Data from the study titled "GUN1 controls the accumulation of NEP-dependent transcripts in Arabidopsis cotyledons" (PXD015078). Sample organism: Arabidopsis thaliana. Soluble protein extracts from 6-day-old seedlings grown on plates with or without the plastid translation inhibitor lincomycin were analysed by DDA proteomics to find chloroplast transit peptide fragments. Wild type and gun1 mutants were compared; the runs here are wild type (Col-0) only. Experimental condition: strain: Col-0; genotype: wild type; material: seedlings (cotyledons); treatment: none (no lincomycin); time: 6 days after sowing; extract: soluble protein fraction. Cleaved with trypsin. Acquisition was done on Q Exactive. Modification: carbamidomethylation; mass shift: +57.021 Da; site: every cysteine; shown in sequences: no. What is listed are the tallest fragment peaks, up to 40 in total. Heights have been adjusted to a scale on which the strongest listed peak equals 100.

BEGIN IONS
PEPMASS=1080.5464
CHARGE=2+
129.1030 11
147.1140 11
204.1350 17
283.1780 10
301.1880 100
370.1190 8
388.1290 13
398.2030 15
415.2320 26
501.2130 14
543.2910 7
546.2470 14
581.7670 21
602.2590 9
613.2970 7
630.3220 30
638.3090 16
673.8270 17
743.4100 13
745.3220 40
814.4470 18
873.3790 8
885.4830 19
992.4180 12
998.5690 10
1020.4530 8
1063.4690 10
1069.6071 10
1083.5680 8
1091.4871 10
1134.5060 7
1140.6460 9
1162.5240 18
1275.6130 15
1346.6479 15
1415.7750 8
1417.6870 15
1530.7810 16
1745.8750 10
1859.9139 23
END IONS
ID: M[Oxidation]AT[Dehydrated]NLTDQFAALAALSQNPGK (0.40); alternatively M[Oxidation]ATNLT[Dehydrated]DQFAALAALSQNPGK (0.40); alternatively M[Oxidation]ATNLTD[Dehydrated]QFAALAALSQNPGK (0.10); alternatively other (0.10)
Precursor neutral mass: 2159.078 Da
Peak labels under the best match: y1-H2O = 129.1030 | y1 = 147.1140 | y2 = 204.1350 | y3-H2O = 283.1780 | y3 = 301.1880 | y4-NH3 = 398.2030 | y4 = 415.2320 | y5 = 543.2910 | y6-NH3 = 613.2970 | y6 = 630.3220 | y7 = 743.4100 | b7 = 745.3220 | y8 = 814.4470 | b8 = 873.3790 | y9 = 885.4830 | y10 = 998.5690 | b9 = 1020.4530 | y11 = 1069.6071 | b10 = 1091.4871 | y12 = 1140.6460 | b11 = 1162.5240 | b12 = 1275.6130 | b13 = 1346.6479 | y14 = 1415.7750 | b14 = 1417.6870 | b15 = 1530.7810 | b17 = 1745.8750 | b18 = 1859.9139